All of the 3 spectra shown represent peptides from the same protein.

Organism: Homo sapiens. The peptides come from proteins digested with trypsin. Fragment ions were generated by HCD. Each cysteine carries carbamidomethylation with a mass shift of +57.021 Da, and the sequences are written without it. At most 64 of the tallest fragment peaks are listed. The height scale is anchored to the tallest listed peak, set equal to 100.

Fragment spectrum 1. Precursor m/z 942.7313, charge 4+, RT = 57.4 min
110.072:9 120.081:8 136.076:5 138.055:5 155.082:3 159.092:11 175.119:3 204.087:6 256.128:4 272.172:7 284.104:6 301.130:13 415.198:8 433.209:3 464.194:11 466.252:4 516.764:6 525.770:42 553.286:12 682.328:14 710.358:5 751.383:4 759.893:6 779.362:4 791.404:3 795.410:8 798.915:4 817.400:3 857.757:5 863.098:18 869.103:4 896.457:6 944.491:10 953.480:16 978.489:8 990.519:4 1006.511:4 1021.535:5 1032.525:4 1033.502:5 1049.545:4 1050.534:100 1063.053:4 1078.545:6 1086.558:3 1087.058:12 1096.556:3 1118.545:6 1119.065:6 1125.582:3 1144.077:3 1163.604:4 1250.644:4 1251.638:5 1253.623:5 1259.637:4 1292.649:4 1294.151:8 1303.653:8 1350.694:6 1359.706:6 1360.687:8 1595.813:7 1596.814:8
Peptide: WNYIYDKLSVHVTALTHMPTFSIPGTLESGHPR - 0.99
Fragment annotation:
110.072 9 immonium H
120.081 8 immonium F
136.076 5 immonium Y
138.055 5 none
155.082 3 int. PG
159.092 11 immonium W
175.119 3 y_1
204.087 6 none
256.128 4 int. PGT
272.172 7 y_2
284.104 6 b_2-NH3
301.130 13 b_2
415.198 8 none
433.209 3 int. PTFS
464.194 11 b_3
466.252 4 y_4
516.764 6 y_10-H2O(2+)
525.770 42 y_10(2+)
553.286 12 y_5
682.328 14 y_6
710.358 5 b_11(2+)
751.383 4 b_12-NH3(2+)
759.893 6 b_12(2+)
779.362 4 none
791.404 3 none
795.410 8 y_7
798.915 4 none
817.400 3 none
857.757 5 none
863.098 18 none
869.103 4 b_22(3+)
896.457 6 y_8
944.491 10 b_16-NH3(2+)
953.480 16 y_9
978.489 8 none
990.519 4 none
1006.511 4 none
1021.535 5 b_17(2+)
1032.525 4 y_10-H2O
1033.502 5 y_10-NH3
1049.545 4 none
1050.534 100 y_10
1063.053 4 none
1078.545 6 b_8-H2O
1086.558 3 none
1087.058 12 b_18(2+)
1096.556 3 b_8
1118.545 6 none
1119.065 6 none
1125.582 3 y_21(2+)
1144.077 3 none
1163.604 4 none
1250.644 4 y_12
1251.638 5 y_12 M+1
1253.623 5 none
1259.637 4 b_21(2+)
1292.649 4 none
1294.151 8 b_22-H2O(2+)
1303.653 8 none
1350.694 6 b_23-H2O(2+)
1359.706 6 b_23(2+)
1360.687 8 none
1595.813 7 y_15
1596.814 8 y_15 M+1

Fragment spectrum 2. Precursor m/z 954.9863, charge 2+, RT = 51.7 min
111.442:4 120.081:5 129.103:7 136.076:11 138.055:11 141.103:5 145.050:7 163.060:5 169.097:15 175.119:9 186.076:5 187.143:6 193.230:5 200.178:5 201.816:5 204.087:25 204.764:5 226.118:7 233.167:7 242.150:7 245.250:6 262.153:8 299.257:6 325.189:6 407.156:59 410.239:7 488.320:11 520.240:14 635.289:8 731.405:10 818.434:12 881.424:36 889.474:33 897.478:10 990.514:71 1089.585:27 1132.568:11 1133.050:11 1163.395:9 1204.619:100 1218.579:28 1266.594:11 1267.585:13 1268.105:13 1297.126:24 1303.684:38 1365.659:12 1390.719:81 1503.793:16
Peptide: YDQLSVNVTASQDLLSR - 0.99
Fragment annotation:
111.442 4 none
120.081 5 none
129.103 7 none
136.076 11 immonium Y
138.055 11 none
141.103 5 none
145.050 7 none
163.060 5 none
169.097 15 none
175.119 9 y_1
186.076 5 none
187.143 6 none
193.230 5 none
200.178 5 none
201.816 5 none
204.087 25 none
204.764 5 none
226.118 7 none
233.167 7 none
242.150 7 none
245.250 6 none
262.153 8 y_2
299.257 6 none
325.189 6 none
407.156 59 b_3
410.239 7 none
488.320 11 y_4
520.240 14 b_4
635.289 8 none
731.405 10 y_6
818.434 12 y_7
881.424 36 none
889.474 33 y_8
897.478 10 none
990.514 71 y_9
1089.585 27 y_10
1132.568 11 none
1133.050 11 none
1163.395 9 none
1204.619 100 none
1218.579 28 none
1266.594 11 none
1267.585 13 none
1268.105 13 none
1297.126 24 none
1303.684 38 none
1365.659 12 none
1390.719 81 none
1503.793 16 none

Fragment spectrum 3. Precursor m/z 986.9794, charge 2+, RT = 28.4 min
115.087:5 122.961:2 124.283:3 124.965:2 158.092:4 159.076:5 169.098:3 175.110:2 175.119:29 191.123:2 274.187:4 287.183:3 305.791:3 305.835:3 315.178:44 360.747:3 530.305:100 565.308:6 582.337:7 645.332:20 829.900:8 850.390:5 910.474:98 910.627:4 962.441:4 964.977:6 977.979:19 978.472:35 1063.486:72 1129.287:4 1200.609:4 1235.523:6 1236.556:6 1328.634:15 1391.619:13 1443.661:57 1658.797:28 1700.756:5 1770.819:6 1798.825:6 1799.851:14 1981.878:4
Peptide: SARPAVGVGDTGMEDANAVR - 0.99
Fragment annotation:
115.087 5 none
122.961 2 none
124.283 3 none
124.965 2 none
158.092 4 y_1-NH3
159.076 5 b_2
169.098 3 int. PA
175.110 2 none
175.119 29 y_1
191.123 2 none
274.187 4 y_2
287.183 3 a_3
305.791 3 none
305.835 3 none
315.178 44 b_3
360.747 3 none
530.305 100 y_5
565.308 6 b_6-NH3
582.337 7 b_6
645.332 20 y_6
829.900 8 y_17(2+)
850.390 5 b_18(2+)
910.474 98 b_10
910.627 4 none
962.441 4 y_9
964.977 6 none
977.979 19 precursor-H2O(2+)
978.472 35 precursor-NH3(2+)
1063.486 72 y_10
1129.287 4 none
1200.609 4 none
1235.523 6 y_12
1236.556 6 none
1328.634 15 b_14
1391.619 13 y_14
1443.661 57 b_15
1658.797 28 y_17
1700.756 5 none
1770.819 6 none
1798.825 6 b_19
1799.851 14 none
1981.878 4 none

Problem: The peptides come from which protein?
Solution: Sialic acid-binding Ig-like lectin 12 (SIGLEC12, Q96PQ1).

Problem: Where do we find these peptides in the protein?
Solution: YDQLSVNVTASQDLLSR (134-150), WNYIYDKLSVHVTALTHMPTFSIPGTLESGHPR (257-289), SARPAVGVGDTGMEDANAVR (509-528).

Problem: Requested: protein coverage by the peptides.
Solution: 12% (70 of 595 residues).